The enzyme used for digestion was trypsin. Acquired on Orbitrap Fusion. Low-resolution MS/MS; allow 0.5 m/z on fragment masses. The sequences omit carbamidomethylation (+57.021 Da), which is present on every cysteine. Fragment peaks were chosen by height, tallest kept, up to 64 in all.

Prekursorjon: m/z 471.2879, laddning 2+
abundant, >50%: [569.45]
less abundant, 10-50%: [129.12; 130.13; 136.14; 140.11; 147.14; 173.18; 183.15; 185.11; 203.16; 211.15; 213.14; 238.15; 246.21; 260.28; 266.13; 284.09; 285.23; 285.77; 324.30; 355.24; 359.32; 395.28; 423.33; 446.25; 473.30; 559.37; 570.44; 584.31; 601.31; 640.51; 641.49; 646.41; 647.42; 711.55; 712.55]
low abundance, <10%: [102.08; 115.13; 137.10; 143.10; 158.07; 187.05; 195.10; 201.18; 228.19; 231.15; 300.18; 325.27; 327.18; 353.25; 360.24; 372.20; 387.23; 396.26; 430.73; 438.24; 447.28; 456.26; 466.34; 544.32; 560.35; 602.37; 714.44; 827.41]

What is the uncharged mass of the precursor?
M = (m/z − 1.00728) × 2 = 940.561 Da.

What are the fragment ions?
102.08 [a1], 129.12 [y1-H2O], 147.14 [y1], 203.16 [a2], 213.14 [b2-H2O], 228.19 [y2-H2O], 231.15 [b2], 246.21 [y2], 284.09 [b3-H2O], 285.23 [y5^2+], 355.24 [b4-H2O], 359.32 [y3], 360.24 [y3 13C], 569.45 [y5], 570.44 [y5 13C], 640.51 [y6], 641.49 [y6 13C], 711.55 [y7]

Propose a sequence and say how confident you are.
ETAAPIIVK
Match confidence: 0.99

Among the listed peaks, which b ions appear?
b2.